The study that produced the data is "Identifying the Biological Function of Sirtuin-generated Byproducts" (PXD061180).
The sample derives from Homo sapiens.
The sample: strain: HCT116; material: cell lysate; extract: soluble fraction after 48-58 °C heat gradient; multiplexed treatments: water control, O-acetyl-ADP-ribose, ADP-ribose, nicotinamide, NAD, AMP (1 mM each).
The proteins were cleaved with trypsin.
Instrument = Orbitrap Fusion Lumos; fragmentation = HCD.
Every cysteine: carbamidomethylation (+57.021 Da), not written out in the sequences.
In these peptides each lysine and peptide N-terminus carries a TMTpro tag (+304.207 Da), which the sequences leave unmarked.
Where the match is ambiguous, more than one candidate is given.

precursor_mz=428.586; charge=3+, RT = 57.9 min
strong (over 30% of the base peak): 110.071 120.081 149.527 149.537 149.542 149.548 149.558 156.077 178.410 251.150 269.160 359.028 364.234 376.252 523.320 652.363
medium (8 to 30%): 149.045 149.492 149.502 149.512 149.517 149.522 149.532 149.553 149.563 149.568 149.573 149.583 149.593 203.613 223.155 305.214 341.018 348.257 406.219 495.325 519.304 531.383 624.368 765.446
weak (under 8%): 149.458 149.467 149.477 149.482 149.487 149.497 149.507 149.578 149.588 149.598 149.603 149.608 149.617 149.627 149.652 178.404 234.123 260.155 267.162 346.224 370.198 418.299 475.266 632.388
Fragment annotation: y1 (156.077) | y2 (269.160) | y3 (406.219) | y3++ (203.613) | y4 (519.304) | y4++ (260.155) | y5 (632.388) | b1 (376.252) | b2 (523.320) | b3 (652.363) | b4 (765.446) | y2-H2O (251.150) | a1 (348.257) | a2 (495.325) | a3 (624.368) | internal LLH (364.234) | imm. H (110.071) | imm. F (120.081) | intact tag (305.214)
Suggested sequence: AFELLHLH
Estimated probability: 99%
Other candidates: none close
Formula: C55[13C]7H95N13[15N]2O14; Calculated mass: 1282.7358 Da; Explained intensity: 49%; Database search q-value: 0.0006; Source protein: Aminopeptidase B (RNPEP, Q9H4A4); Location: 33-40; Observed mass: 1282.736 Da; Residues whose order the peaks leave open: none